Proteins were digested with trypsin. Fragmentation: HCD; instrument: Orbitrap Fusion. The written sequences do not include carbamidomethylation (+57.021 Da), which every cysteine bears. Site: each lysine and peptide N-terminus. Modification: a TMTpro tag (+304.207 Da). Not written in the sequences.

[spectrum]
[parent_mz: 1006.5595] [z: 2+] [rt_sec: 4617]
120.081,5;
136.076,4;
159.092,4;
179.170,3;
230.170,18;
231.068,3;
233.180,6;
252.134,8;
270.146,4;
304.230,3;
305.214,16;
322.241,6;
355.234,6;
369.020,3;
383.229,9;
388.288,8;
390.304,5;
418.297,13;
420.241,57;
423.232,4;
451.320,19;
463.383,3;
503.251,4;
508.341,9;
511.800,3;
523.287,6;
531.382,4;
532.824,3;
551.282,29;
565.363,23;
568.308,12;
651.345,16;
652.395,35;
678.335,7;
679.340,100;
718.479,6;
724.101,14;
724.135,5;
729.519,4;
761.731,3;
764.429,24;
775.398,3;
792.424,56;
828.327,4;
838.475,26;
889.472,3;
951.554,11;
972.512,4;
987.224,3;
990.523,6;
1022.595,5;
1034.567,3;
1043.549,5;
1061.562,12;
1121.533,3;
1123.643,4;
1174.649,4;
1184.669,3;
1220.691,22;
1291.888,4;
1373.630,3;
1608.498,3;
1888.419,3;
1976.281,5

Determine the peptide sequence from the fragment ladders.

For precursor m/z 1006.5595 and charge 2+: neutral mass 2011.104 Da.

The y ladder begins at 19.018 (water plus a proton) and is read from the C-terminus:
y1 451.320: +432.302 = K(+304.21)
y2 508.341: +57.021 = G
y3 565.363: +57.022 = G
y4 652.395: +87.032 = S
y5 838.475: +186.080 = W
y6 951.554: +113.079 = L/I
y7 1022.595: +71.041 = A
y8 1123.643: +101.048 = T
y9 1220.691: +97.048 = P
From the last y ion to the whole peptide (MH+): 791.42 = an open gap

b series, N-terminal residue first, counted from a proton (1.007):
b1 420.241: +419.234 = D with the terminal +304.21
b2 551.282: +131.041 = M
b3 679.340: +128.058 = Q
b4 792.424: +113.084 = L/I
b5 889.472: +97.048 = P
b6 990.523: +101.051 = T
b7 1061.562: +71.039 = A
b8 1174.649: +113.087 = L/I

The assignment is DMQLPTALWSGGK, and calculation gives its mass as 2011.106 Da. The ladders do not distinguish L from I.

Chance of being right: 0.99
Annotated peaks:
mz,ion
451.32,y1
508.34,y2
565.36,y3
652.40,y4
838.48,y5
951.55,y6
1022.60,y7
511.80,y7(2+)
1123.64,y8
1220.69,y9
420.24,b1
551.28,b2
679.34,b3
792.42,b4
889.47,b5
990.52,b6
1061.56,b7
1174.65,b8
775.40,b4-NH3
972.51,b6-H2O
1043.55,b7-H2O
523.29,a2
651.35,a3
764.43,a4
252.13,int. PTA-H2O
270.15,int. PTA
383.23,int. LPTA
159.09,immonium W
305.21,intact tag